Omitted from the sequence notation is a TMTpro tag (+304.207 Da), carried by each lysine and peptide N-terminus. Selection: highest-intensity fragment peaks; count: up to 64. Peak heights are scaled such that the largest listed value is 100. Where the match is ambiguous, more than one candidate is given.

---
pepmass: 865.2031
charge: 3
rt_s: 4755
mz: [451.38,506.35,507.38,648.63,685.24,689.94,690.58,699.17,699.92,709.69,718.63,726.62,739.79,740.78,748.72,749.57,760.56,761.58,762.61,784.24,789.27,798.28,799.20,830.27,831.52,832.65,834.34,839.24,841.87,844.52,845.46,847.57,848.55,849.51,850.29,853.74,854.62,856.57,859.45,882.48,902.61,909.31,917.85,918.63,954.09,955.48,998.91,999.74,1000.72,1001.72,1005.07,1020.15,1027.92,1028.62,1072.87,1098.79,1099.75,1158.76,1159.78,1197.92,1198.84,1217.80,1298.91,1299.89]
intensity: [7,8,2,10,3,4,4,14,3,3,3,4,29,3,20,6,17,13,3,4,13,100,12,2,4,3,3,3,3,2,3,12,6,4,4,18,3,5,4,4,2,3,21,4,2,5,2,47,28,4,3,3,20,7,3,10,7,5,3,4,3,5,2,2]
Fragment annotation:
451.38: y1
760.56: y4
902.61: y6
999.74: y7
1098.79: y8
1197.92: y9
1298.91: y10
718.63: y11++
1158.76: b9
648.63: b10++
699.17: b11++
748.72: b12++
798.28: b13++
917.85: b16++
739.79: b12-H2O++
789.27: b13-H2O++
1000.72: y7 isotope
1099.75: y8 isotope
1159.78: b9 isotope
1198.84: y9 isotope
1299.89: y10 isotope
Best hit: TVVSSAPLVHTVVPAAPLVK
Match confidence: 0.99
Modifications: only the fixed ones
Calculated monoisotopic mass: 2592.5864 Da
Precursor mass error: +0.4 ppm
Backbone bonds with an ion: 8 of 19
Neutral mass: 2592.587 Da
Stretches of unproven order: T1-V9, P17-V19

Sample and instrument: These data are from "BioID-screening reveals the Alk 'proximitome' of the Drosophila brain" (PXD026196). The sample originates from Drosophila melanogaster. The sample: material: larval brain; extract: streptavidin pull-down of biotinylated proteins. The sample was digested using trypsin. Acquisition details: instrument Orbitrap Fusion Lumos, fragmentation CID. Fragment m/z values are accurate only to about 0.5.